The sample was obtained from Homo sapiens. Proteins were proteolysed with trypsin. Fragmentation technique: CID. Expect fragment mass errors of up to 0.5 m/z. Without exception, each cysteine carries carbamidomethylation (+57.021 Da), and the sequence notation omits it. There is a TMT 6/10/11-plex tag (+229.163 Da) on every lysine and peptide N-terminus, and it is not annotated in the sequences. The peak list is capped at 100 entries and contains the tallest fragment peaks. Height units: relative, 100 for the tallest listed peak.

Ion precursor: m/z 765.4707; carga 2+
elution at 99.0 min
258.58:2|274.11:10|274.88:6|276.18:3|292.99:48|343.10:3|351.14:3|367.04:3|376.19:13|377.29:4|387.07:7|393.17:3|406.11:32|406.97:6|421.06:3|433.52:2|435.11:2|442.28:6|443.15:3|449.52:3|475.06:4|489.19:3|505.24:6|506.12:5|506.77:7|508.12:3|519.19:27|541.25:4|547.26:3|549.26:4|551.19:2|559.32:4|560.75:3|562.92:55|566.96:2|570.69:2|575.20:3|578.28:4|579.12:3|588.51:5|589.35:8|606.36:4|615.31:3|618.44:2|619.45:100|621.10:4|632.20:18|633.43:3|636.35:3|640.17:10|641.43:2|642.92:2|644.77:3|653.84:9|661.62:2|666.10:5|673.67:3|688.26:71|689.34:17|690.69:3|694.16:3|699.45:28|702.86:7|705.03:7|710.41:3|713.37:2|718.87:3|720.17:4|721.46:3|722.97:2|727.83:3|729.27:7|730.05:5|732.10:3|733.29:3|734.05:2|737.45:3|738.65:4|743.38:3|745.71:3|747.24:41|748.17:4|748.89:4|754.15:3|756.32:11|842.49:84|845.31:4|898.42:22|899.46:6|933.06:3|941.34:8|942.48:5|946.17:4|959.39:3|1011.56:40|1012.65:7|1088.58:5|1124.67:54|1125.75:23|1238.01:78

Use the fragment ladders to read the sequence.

Converting the precursor at m/z 765.4707 (2+) to neutral mass gives 1528.927 Da.

The y-ion series, read from the C-terminus, with a start of 19.018 (water plus a proton):
y2 292.99: +273.97 = a gap that could be C(+57.02) + N, or H + H
y3 406.11: +113.12 = L/I
y4 519.19: +113.08 = L/I
y5 632.20: +113.01 = L/I
y7 842.49: +210.29 = a gap that could be L/I + P
y8 941.34: +98.85 = V
y9 1088.58: +147.24 = F
Interval from the last y ion to the full peptide (MH+): 441.35 = a gap that could be D + P, or L/I + V, after taking off the terminal +229.16

The b series is read from the N-terminus and starts from a proton (1.007):
b1 343.10: +342.09 = L/I with the terminal +229.16
b2 442.28: +99.18 = V
b3 589.35: +147.07 = F
b4 688.26: +98.91 = V
b6 898.42: +210.16 = a gap that could be L/I + P
b7 1011.56: +113.14 = L/I
b8 1124.67: +113.11 = L/I
Difference between MH+ less water and the last b ion: 387.25 = residues left unassigned

What the steps support is LVFV{210.16}LLL{273.97}; they leave the rest open. Read L as L or I.

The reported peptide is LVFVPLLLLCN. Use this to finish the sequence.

Gap 210.16 -> PL (210.137)
Gap 273.97 -> C(+57.02)N (274.074)
Whole peptide: calculated 1528.925 Da, measured 1528.927.

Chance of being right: 0.99
Identified fragments: 842.49 -> y_7, 688.26 -> b_4, 1124.67 -> b_8, 292.99 -> y_2, 1011.56 -> b_7, 406.11 -> y_3, 519.19 -> y_4, 1125.75 -> b_8 iso1, 898.42 -> b_6, 632.20 -> y_5, 689.34 -> b_4 iso1, 756.32 -> parent-H2O^2, 589.35 -> b_3, 941.34 -> y_8, 1012.65 -> b_7 iso1, 442.28 -> b_2, 406.97 -> y_3 iso1, 899.46 -> b_6 iso1, 942.48 -> y_8 iso1, 1088.58 -> y_9, 343.10 -> b_1